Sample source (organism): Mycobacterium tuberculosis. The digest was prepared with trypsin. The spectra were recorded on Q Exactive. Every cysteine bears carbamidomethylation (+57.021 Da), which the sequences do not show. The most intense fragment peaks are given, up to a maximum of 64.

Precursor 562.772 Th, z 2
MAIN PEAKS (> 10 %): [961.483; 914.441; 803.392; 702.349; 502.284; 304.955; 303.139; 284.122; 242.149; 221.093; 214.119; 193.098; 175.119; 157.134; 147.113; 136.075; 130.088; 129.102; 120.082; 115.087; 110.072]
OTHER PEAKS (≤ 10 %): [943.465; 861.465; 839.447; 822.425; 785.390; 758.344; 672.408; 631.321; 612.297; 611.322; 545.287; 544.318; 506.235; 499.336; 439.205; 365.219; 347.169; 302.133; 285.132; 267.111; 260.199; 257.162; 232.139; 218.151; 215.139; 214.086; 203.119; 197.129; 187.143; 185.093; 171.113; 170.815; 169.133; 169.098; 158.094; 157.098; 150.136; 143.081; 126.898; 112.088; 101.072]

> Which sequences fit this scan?
1. YGTTAEHFAK: 99%

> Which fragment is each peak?
147.113 y1+
218.151 y2+
365.219 y3+
502.284 y4+
631.321 y5+
702.349 y6+
803.392 y7+
961.483 y9+
221.093 b2+
129.102 y1-H2O+
130.088 y1-NH3+
785.390 y7-H2O+
943.465 y9-H2O+
193.098 a2+
267.111 internal EH
302.133 internal TAE
110.072 immonium H
120.082 immonium F
136.075 immonium Y

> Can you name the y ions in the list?
y1, y2, y3, y4, y5, y6, y7 and y9.